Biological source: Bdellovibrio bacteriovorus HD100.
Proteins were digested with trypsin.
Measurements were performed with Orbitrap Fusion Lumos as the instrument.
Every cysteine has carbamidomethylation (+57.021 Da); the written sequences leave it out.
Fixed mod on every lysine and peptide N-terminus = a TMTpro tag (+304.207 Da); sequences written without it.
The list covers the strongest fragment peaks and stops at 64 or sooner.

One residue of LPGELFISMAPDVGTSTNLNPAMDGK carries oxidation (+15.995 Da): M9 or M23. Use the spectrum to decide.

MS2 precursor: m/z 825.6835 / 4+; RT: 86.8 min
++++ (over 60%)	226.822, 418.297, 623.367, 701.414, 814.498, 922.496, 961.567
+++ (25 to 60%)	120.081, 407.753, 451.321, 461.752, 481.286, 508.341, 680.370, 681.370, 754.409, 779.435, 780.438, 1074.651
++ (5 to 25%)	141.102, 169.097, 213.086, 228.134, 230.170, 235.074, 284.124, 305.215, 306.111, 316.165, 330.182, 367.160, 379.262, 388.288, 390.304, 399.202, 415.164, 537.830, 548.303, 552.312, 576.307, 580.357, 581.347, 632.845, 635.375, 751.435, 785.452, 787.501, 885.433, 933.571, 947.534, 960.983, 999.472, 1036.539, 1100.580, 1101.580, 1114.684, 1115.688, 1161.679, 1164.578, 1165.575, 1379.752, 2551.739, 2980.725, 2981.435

Fits M9, not M23: y6²⁺ at 461.752, y4 at 754.409 and y6 at 922.496. The modification is assigned to M9: LPGELFISM[Oxidation]APDVGTSTNLNPAMDGK.

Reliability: very high, 99%
Assigned peaks: F immonium (120.081) | internal AP-CO (141.102) | internal AP (169.097) | internal PD (213.086) | internal NL (228.134) | internal SM[Oxidation] (235.074) | internal PGE (284.124) | cleaved tag (305.215) | internal SM[Oxidation]A (306.111) | a1 (390.304) | internal PAMD (415.164) | b1 (418.297) | y1 (451.321) | y6²⁺ (461.752) | y2 (508.341) | y3 (623.367) | b4 (701.414) | y4 (754.409) | b5 (814.498) | y6 (922.496) | a6 (933.571) | y16²⁺ (960.983) | b6 (961.567) | y7 (1036.539) | b7 (1074.651) | precursor³⁺ (1100.580) | b8 (1161.679) | b10 (1379.752)